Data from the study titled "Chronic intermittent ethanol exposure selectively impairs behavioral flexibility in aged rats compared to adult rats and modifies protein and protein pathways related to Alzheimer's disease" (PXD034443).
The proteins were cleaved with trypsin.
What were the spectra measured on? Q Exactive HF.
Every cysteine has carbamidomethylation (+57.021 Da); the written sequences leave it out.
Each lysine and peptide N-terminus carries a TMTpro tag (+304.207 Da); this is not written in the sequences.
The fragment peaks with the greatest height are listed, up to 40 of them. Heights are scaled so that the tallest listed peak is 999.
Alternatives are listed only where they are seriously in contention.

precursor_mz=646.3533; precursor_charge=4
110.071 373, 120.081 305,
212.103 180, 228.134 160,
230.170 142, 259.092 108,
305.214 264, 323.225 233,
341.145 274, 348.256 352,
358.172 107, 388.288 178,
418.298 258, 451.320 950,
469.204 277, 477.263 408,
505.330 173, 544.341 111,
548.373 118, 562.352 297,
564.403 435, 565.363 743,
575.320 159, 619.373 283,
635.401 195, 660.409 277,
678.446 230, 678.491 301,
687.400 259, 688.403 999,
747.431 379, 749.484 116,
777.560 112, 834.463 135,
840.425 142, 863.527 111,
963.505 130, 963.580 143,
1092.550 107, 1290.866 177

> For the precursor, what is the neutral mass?
2581.384 Da. Working: subtract the proton mass 1.00728 from the m/z, then multiply by 4.

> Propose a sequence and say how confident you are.
LSGGQSEEEASINLNAINK
P(correct): 99%

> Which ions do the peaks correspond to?
y(1)	451.320
y(2)	565.363
b(5)	747.431
b(3)	562.352
b(4)	619.373
cleaved tag	305.214
b(1)	418.298
y(3)	678.446
b(2)	505.330
b(6)	834.463
b(7)	963.505
y(4)	749.484
y(5)	863.527
b(3)-18	544.341
b(8)	1092.550

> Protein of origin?
Fructose-bisphosphate aldolase A (Aldoa, P05065), residues 271 to 289; it is shared, with other genes numbering 1.

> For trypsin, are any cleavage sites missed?
The peptide contains none.